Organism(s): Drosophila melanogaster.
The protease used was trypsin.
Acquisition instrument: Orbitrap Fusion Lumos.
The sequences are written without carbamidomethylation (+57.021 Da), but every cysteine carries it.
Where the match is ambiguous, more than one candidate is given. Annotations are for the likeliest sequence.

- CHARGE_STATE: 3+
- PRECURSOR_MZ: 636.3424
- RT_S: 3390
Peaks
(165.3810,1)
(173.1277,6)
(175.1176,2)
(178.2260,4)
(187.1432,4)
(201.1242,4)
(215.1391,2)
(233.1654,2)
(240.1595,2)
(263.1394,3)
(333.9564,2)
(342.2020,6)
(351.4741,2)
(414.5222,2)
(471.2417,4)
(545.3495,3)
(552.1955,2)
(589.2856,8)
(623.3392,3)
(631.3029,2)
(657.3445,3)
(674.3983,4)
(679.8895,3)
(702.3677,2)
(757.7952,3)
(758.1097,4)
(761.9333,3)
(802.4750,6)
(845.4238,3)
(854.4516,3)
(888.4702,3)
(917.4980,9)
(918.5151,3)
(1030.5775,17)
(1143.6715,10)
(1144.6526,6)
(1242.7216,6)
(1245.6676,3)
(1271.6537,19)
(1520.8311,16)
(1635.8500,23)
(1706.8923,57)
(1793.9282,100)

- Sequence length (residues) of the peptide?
  17 residues in total.

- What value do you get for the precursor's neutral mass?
  With 1.00728 as the proton mass, (m/z − 1.00728) × 3 = 1906.005 Da.

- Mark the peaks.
  173.1277 -> a2; 175.1176 -> y1; 201.1242 -> b2; 342.2020 -> int. LLD; 545.3495 -> y5; 657.3445 -> y6-NH3; 802.4750 -> y7; 845.4238 -> y15-NH3²⁺; 888.4702 -> y16-H2O²⁺; 917.4980 -> y8; 1030.5775 -> y9; 1143.6715 -> y10; 1242.7216 -> y11; 1520.8311 -> y13; 1635.8500 -> y14; 1706.8923 -> y15; 1793.9282 -> y16

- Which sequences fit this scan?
  ISADYDVLLDKEGISLR [0.99]

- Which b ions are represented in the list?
  b2.